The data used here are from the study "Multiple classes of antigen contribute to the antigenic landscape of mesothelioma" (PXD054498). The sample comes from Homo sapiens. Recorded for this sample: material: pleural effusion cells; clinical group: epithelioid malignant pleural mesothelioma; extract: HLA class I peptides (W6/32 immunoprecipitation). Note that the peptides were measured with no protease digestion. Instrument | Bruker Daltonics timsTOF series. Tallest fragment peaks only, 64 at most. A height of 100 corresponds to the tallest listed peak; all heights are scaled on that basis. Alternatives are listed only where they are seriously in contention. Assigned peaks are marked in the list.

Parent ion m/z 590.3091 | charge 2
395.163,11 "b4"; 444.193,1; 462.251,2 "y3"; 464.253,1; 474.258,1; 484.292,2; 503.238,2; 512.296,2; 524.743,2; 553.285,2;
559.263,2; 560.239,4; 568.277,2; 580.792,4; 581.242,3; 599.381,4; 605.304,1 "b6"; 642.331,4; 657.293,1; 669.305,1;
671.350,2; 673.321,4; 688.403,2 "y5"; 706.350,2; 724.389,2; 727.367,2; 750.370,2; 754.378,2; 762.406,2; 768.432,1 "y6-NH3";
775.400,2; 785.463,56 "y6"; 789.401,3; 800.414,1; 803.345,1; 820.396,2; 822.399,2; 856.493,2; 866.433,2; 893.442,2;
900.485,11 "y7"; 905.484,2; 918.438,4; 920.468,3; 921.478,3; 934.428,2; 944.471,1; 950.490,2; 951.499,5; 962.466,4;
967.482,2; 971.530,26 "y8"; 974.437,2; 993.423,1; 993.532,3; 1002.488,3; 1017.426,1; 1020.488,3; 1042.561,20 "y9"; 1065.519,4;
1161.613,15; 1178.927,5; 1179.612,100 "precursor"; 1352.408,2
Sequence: HAADPIITRW
Estimated probability: 99%
Mods: none
Chemical formula: C54H82N16O14
Theoretical neutral mass: 1178.6196 Da
Precursor error: -13.5 ppm
Share of listed intensity explained: 62%
Source protein: ADP-ribose pyrophosphatase, mitochondrial (NUDT9, Q9BW91)
Organism: Homo sapiens
Measured neutral mass: 1178.604 Da
Residues whose order the peaks leave open: T8-W10